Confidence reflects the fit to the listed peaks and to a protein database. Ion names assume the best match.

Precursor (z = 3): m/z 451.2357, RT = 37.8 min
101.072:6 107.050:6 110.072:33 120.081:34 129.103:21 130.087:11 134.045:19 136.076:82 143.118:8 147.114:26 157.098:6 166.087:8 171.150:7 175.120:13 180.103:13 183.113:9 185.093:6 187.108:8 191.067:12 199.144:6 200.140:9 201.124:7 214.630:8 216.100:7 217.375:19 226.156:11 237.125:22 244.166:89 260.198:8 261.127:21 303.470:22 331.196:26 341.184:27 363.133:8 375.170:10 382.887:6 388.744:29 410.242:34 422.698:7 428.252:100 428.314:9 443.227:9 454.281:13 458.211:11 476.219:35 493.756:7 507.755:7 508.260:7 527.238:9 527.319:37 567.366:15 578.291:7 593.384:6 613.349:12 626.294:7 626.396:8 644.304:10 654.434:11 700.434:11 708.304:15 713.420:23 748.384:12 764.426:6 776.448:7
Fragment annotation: 129.103 is y1-H2O; 130.087 is y1-NH3; 136.076 is imm. Y; 147.114 is y1; 157.098 is y3-H2O++; 171.150 is int(VV-CO); 185.093 is int(PS); 187.108 is int(SV); 199.144 is int(VV); 214.630 is y4++; 216.100 is int(NT); 226.156 is y2-H2O; 244.166 is y2; 261.127 is b2; 331.196 is y3; 363.133 is int(M[Oxidation]NT); 375.170 is b3; 410.242 is y4-H2O; 428.252 is y4; 458.211 is b4-H2O; 476.219 is b4; 527.319 is y5; 708.304 is b6-H2O; 713.420 is y7
Top candidate: IM[Oxidation]NTYSVVPSPK, 99%
Modified residues: oxidation on M2
Mass error: -0.1 ppm
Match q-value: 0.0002
Neutral mass: 1350.685 Da

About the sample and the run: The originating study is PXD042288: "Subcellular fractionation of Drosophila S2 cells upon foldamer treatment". The sample analysed here came from Drosophila melanogaster. Recorded for this sample: material: cultured cells; medium: Schneider's Drosophila medium; time: 48 h. For digestion, trypsin was used. MS2 spectra: HCD, acquired on Q Exactive HF.